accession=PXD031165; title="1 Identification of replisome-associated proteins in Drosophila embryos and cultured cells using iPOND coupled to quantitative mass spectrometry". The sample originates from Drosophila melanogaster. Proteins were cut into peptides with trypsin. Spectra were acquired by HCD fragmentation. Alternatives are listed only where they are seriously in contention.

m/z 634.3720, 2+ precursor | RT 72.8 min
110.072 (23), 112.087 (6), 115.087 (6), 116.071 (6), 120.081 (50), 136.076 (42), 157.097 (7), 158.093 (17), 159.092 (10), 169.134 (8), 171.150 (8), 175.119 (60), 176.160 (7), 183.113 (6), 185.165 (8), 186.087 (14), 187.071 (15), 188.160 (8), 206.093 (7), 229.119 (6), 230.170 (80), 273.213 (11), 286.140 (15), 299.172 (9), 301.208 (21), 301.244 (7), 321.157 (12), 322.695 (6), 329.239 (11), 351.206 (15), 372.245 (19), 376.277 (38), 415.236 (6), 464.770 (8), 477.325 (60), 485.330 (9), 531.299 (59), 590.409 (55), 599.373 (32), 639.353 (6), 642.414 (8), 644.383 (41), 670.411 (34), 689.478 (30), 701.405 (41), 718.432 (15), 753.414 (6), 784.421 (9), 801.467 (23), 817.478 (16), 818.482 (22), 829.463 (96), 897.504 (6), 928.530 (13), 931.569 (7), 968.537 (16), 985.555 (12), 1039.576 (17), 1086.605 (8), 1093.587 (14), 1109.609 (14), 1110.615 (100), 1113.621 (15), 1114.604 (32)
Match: [+229.1629]-AALNAFLYR
Estimated confidence: confident, 99%
Elemental formula: C57[13C]4H95N14[15N]O14
Calculated mass: 1266.7287 Da
Explained intensity: 31%
Bond coverage: 7 of 8
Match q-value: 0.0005
Protein's organism: Drosophila melanogaster
Precursor neutral mass: 1266.729 Da
Order taken from the database: L7-Y8
Peak identities:
110.072 23 unassigned
112.087 6 Imm-R-NH3
115.087 6 unassigned
116.071 6 unassigned
120.081 50 Imm-F
136.076 42 Imm-Y
157.097 7 unassigned
158.093 17 y1-NH3
159.092 10 unassigned
169.134 8 unassigned
171.150 8 unassigned
175.119 60 y1
176.160 7 unassigned
183.113 6 unassigned
185.165 8 unassigned
186.087 14 unassigned
187.071 15 unassigned
188.160 8 unassigned
206.093 7 unassigned
229.119 6 unassigned
230.170 80 tag ion
273.213 11 a1
286.140 15 unassigned
299.172 9 internal ALN
301.208 21 b1
301.244 7 unassigned
321.157 12 y2-NH3
322.695 6 unassigned
329.239 11 unassigned
351.206 15 unassigned
372.245 19 b2
376.277 38 unassigned
415.236 6 unassigned
464.770 8 unassigned
477.325 60 unassigned
485.330 9 b3
531.299 59 unassigned
590.409 55 unassigned
599.373 32 b4
639.353 6 unassigned
642.414 8 a5
644.383 41 unassigned
670.411 34 b5
689.478 30 unassigned
701.405 41 unassigned
718.432 15 unassigned
753.414 6 unassigned
784.421 9 unassigned
801.467 23 unassigned
817.478 16 b6
818.482 22 unassigned
829.463 96 unassigned
897.504 6 unassigned
928.530 13 unassigned
931.569 7 unassigned
968.537 16 unassigned
985.555 12 unassigned
1039.576 17 unassigned
1086.605 8 unassigned
1093.587 14 unassigned
1109.609 14 unassigned
1110.615 100 unassigned
1113.621 15 unassigned
1114.604 32 unassigned